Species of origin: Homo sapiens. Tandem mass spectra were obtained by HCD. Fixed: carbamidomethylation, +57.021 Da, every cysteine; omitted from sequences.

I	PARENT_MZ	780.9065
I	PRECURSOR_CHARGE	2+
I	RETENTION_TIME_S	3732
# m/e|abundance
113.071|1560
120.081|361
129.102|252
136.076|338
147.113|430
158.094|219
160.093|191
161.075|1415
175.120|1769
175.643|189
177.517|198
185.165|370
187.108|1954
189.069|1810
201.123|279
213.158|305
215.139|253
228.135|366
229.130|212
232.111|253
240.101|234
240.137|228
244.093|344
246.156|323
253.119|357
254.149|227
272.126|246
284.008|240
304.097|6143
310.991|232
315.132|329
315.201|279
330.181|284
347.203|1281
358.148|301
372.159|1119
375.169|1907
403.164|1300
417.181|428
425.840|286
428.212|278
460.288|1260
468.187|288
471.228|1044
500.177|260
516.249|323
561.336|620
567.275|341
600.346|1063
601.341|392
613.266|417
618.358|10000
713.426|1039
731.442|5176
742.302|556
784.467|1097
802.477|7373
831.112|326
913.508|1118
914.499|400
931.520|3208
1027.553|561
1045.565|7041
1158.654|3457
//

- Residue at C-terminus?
  R, that is, arginine.

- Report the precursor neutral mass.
  Neutral mass: 1559.798 Da; formula: (m/z − 1.00728) × 2.

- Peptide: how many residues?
  15 residues long.

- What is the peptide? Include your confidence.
  GMDVLNEAIGTLTAR
Probability: 0.99

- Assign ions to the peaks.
  618.358 = y6 | 802.477 = y8 | 1045.565 = y10 | 304.097 = b3 | 731.442 = y7 | 1158.654 = y11 | 931.520 = y9 | 375.169 = a4 | 189.069 = b2 | 175.120 = y1 | 161.075 = a2 | 403.164 = b4 | 347.203 = y3 | 460.288 = y4 | 913.508 = y9-H2O | 784.467 = y8-H2O | 600.346 = y6-H2O | 713.426 = y7-H2O | 561.336 = y5 | 1027.553 = y10-H2O | 742.302 = b7-NH3 | 613.266 = b6-NH3 | 914.499 = y9-NH3 | 185.165 = internal VL-CO | 228.135 = internal LN | 244.093 = internal NE | 315.132 = internal NEA | 246.156 = y2 | 516.249 = b5 | 213.158 = internal VL | 330.181 = y3-NH3 | 428.212 = internal LNEA | 215.139 = internal TL | 158.094 = y1-NH3 | 229.130 = y2-NH3

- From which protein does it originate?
  Amyloid-beta A4 precursor protein-binding family B member 3 (APBB3, O95704), residues 306 to 320.

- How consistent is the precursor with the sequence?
  m/z (calc) = 780.9061; error = +0.5 ppm.

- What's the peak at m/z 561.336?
  At m/z 561.336: y5, corresponding to the last 5 residues (TLTAR), charge 1+.